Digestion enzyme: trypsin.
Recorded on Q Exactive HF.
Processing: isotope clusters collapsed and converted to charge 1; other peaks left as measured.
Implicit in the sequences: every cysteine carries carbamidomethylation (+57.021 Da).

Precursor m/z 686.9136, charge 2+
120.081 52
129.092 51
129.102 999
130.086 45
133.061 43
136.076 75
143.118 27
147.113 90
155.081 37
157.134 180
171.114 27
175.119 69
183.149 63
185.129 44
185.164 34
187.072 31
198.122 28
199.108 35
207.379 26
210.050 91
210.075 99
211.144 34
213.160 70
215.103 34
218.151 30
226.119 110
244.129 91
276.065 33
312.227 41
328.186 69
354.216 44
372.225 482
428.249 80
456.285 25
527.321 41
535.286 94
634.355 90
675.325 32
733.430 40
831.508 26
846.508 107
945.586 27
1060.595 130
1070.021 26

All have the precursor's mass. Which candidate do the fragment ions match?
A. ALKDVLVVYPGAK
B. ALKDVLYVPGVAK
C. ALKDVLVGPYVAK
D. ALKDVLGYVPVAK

Option A: ALKDVLVVYPGAK. Match counts for b and y ions: 12 for A, 9 for B, 10 for C and 9 for D.

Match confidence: 99%
Annotation: {"147.113": "y1", "218.151": "y2", "372.225": "y4", "535.286": "y5", "634.355": "y6", "733.430": "y7", "846.508": "y8", "945.586": "y9", "1060.595": "y10", "185.129": "b2", "428.249": "b4", "527.321": "b5", "129.102": "y1-18", "130.086": "y1-17", "354.216": "y4-18", "157.134": "a2", "226.119": "PGA internal", "312.227": "VLV internal", "328.186": "DVL internal", "456.285": "LKDV internal", "136.076": "Y immonium"}